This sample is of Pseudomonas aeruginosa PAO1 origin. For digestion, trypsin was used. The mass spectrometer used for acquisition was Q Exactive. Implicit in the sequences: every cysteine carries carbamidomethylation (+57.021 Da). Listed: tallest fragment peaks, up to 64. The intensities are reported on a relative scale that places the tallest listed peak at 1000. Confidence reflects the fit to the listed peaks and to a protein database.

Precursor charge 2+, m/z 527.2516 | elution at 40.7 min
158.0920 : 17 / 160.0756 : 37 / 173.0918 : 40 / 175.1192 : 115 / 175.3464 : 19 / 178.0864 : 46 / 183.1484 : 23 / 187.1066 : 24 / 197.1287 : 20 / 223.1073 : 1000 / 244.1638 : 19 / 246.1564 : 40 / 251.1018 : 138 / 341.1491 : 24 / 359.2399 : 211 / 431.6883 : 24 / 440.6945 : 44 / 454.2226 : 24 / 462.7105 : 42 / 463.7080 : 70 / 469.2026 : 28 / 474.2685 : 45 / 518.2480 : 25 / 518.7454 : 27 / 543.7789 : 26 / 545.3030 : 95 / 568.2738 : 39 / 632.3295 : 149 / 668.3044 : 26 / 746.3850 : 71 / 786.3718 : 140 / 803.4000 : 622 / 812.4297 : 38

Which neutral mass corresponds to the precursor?
Using (m/z − 1.00728) × 2, the mass is 1052.489 Da.

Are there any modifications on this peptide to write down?
None to report.

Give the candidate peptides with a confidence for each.
1. SYGNSADLAR (prob. 0.99)

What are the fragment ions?
223.1073 a2
803.4000 y8
359.2399 y3
632.3295 y6
786.3718 y8-NH3
251.1018 b2
175.1192 y1
545.3030 y5
746.3850 y7
474.2685 y4
246.1564 y2
518.7454 precursor-NH3++
518.2480 precursor-H2O++
158.0920 y1-NH3